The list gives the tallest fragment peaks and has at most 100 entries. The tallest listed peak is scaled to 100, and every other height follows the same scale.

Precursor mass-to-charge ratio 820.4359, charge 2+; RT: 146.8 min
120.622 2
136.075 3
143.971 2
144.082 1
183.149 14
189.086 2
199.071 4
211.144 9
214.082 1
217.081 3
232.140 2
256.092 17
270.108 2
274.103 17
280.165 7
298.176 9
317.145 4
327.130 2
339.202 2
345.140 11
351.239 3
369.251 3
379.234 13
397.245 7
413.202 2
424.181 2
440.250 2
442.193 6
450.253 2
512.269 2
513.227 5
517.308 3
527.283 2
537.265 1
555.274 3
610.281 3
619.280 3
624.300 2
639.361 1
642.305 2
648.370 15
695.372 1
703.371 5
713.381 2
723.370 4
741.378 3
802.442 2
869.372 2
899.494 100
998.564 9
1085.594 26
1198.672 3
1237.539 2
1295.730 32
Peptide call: DTGAPISVPVGEATLGR (very strong, 99%)
Mods: none
Chemical formula: C70H118N20O25
Mass error: -0.3 ppm
Matched intensity: 86%
Bond coverage: 11 of 16
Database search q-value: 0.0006
Fragment assignments: 232.140: y2; 517.308: y5; 703.371: y7; 802.442: y8; 899.494: y9; 450.253: y9++; 998.564: y10; 1085.594: y11; 1198.672: y12; 1295.730: y13; 648.370: y13++; 217.081: b2; 274.103: b3; 345.140: b4; 442.193: b5; 555.274: b6; 642.305: b7; 741.378: b8; 639.361: y13-H2O++; 199.071: b2-H2O; 256.092: b3-H2O; 327.130: b4-H2O; 424.181: b5-H2O; 537.265: b6-H2O; 624.300: b7-H2O; 723.370: b8-H2O; 189.086: a2; 317.145: a4; 527.283: a6; 713.381: a8; 183.149: internal PI-CO; 211.144: internal PI; 280.165: internal PIS-H2O; 298.176: internal PIS; 339.202: internal GAPI; 397.245: internal PISV

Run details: Recorded for this sample: organism: Synechococcus; treatment: cyanophage infection. Digestion protease: trypsin. The spectra come from Q Exactive, and fragmentation was by HCD.